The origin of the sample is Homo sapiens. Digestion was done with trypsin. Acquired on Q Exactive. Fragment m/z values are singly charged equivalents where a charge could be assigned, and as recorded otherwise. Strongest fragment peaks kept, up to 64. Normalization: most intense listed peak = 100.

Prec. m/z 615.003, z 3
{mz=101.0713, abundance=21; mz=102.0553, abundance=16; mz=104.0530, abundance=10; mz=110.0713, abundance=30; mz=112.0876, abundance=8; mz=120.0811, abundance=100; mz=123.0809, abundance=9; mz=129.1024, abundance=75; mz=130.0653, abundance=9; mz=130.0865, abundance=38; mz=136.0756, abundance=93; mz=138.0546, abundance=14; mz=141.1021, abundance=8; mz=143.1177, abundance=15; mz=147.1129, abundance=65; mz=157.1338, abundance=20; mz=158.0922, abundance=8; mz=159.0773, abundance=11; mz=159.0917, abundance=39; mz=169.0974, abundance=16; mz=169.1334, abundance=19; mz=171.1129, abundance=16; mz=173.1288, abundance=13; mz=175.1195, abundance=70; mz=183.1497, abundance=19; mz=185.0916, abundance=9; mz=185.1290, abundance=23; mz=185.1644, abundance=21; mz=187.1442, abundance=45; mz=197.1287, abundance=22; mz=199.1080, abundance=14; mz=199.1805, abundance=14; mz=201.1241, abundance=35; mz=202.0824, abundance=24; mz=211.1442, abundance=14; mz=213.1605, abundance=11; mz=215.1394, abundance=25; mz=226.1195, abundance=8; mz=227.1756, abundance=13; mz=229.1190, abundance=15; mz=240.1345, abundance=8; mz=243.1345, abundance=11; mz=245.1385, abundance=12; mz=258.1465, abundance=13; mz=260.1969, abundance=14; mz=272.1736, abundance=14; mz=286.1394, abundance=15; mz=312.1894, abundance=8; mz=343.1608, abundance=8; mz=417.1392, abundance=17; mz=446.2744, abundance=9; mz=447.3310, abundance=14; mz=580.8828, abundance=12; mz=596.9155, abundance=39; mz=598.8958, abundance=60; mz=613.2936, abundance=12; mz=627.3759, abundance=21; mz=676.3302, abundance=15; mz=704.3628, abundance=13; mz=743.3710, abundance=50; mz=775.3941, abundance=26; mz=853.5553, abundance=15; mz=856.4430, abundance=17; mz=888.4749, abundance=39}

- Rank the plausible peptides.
  KVQSDGQIVLVDDWIK
Posterior probability: 99%

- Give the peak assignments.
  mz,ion
101.0713,imm Q
129.1024,y1-H2O
130.0865,y1-NH3
147.1129,y1
159.0917,imm W
211.1442,b2-NH3
260.1969,y2
417.1392,internal DDW
446.2744,y3
676.3302,y5
743.3710,b7
775.3941,y6
856.4430,b8
888.4749,y7